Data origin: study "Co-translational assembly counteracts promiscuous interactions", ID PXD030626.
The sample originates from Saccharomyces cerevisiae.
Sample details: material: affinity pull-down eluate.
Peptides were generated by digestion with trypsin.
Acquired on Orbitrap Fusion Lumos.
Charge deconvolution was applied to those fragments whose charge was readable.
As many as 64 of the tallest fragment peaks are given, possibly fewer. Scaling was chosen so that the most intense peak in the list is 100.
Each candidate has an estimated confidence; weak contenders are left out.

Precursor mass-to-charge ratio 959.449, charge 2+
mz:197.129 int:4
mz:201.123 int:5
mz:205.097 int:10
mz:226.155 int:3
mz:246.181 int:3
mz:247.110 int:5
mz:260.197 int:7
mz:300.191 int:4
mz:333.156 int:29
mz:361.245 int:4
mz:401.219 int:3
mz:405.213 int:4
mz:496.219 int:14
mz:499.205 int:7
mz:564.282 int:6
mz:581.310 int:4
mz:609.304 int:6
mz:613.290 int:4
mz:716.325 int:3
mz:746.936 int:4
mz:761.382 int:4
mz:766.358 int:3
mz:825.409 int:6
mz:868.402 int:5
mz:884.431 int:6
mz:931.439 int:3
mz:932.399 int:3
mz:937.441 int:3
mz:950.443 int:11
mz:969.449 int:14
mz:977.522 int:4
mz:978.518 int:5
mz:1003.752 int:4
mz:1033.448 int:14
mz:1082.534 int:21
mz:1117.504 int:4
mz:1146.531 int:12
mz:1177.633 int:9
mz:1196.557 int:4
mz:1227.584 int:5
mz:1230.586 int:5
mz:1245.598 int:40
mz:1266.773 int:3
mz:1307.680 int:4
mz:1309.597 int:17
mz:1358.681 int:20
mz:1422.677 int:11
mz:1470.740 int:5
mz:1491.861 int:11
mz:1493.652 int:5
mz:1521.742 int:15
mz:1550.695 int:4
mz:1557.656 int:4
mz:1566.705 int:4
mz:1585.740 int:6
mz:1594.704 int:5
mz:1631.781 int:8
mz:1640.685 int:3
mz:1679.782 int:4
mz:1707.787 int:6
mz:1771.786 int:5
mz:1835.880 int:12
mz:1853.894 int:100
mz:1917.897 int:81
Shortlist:
* GFQYLYLTSEGM[Oxidation]ETLK with a sodium ion in place of a proton (+21.982 Da) (unlocalised), probability 0.90
Protein match: Acetyl-CoA carboxylase (ACC1, Q00955)
Position in protein: 1652-1667
Species: Saccharomyces cerevisiae
Observed mass: 1916.883 Da
Ion assignments:
  1917.90 precursor
  1245.60 y11-CH4SO
  333.16 b3
  1082.53 y10-CH4SO
  1358.68 y12-CH4SO
  1309.60 y11
  1521.74 y13-CH4SO
  1033.45 y9
  969.45 y9-CH4SO
  496.22 b4
  1146.53 y10
  1422.68 y12
  950.44 precursor-H2O(2+)
  205.10 b2
  260.20 y2
  1707.79 b15-CH4SO
  609.30 b5
  1585.74 y13
  868.40 y8-CH4SO
  1493.65 b13-CH4SO
  1594.70 b14-CH4SO
  1771.79 b15
  361.25 y3
  1557.66 b13
  581.31 a5
  405.21 QYL internal
  1640.69 b14-H2O
  932.40 y8